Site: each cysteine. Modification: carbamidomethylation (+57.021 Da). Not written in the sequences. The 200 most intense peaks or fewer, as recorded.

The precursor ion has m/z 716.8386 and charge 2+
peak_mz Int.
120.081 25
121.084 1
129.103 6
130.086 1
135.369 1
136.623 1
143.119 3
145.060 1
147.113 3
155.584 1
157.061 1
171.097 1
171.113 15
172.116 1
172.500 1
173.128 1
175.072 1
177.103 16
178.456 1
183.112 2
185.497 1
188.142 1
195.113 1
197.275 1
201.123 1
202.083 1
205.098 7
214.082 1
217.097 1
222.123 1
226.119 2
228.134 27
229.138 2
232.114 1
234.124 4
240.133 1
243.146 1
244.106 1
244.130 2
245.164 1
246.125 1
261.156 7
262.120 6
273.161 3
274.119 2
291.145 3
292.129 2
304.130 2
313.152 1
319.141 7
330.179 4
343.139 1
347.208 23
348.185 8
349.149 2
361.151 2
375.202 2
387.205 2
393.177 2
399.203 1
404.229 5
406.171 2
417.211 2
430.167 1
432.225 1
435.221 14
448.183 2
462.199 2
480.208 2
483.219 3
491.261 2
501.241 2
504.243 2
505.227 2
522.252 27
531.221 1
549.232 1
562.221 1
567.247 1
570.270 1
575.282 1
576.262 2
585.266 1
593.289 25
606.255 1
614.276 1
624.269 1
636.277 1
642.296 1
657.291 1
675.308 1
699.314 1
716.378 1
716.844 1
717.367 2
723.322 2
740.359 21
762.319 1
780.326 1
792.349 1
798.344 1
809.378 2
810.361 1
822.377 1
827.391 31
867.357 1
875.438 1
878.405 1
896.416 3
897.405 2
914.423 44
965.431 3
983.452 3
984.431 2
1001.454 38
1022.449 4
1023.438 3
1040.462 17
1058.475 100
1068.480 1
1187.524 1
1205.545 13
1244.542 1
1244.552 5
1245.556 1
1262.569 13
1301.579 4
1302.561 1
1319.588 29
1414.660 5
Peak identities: y11 = 1058.475, y9 = 914.423, y10 = 1001.454, y8 = 827.391, y14 = 1319.588, b3 = 228.134, y5 = 522.252, F immonium = 120.081, y6 = 593.289, a4 = 347.208, y7 = 740.359, y11-H2O = 1040.462, internal GF-CO = 177.103, b2 = 171.113, y4 = 435.221, y13 = 1262.569, y12 = 1205.545, y3 = 348.185, internal GGFG = 319.141, y2 = 261.156, internal GF = 205.098, internal GGF = 262.120, y1-H2O = 129.103, a5 = 404.229, y13-H2O = 1244.552, y14-H2O = 1301.579, y3-H2O = 330.179, y10-H2O = 983.452, a2 = 143.119, y9-H2O = 896.416, y1 = 147.113, b4 = 375.202, y2-NH3 = 244.130, y5-H2O = 504.243, y8-H2O = 809.378, internal SSFA = 393.177, y5-NH3 = 505.227, internal FGS = 292.129, internal FGS-H2O = 274.119, b3 iso1 = 229.138, y6-NH3 = 576.262, y10-NH3 = 984.431, y4-H2O = 417.211, b6-H2O = 501.241, internal GFGS = 349.149, b5 = 432.225, y14-NH3 = 1302.561, y12-H2O = 1187.524, b8-H2O = 675.308, F immonium iso1 = 121.084, p(2+) = 716.844, y1-NH3 = 130.086, y8-NH3 = 810.361, y13-H2O iso1 = 1245.556, y6-H2O = 575.282, internal GS = 145.060, b9-H2O = 822.377, y2-H2O = 243.146, internal SN = 202.083, internal SS = 175.072, internal SS-H2O = 157.061, b2 iso1 = 172.116
Assignment: LGGFGSSSFASSSNK
Estimated confidence: very high, 99%
Mods: none | Molecular formula: C61H93N17O23 | Monoisotopic mass: 1431.6630 Da | Error: -0.3 ppm | Share of listed intensity explained: 88% | Backbone bonds with an ion: 14 of 14 | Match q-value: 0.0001 | Protein match: Ran-binding protein 3 (LOC113495064, A0A7E5VMA4) | Precursor neutral mass: 1431.663 Da

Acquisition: Species in the dataset: Spodoptera frugiperda and Trichoplusia ni. Digestion enzyme: trypsin. Where isotope peaks gave a fragment's charge, it was converted to its singly charged m/z.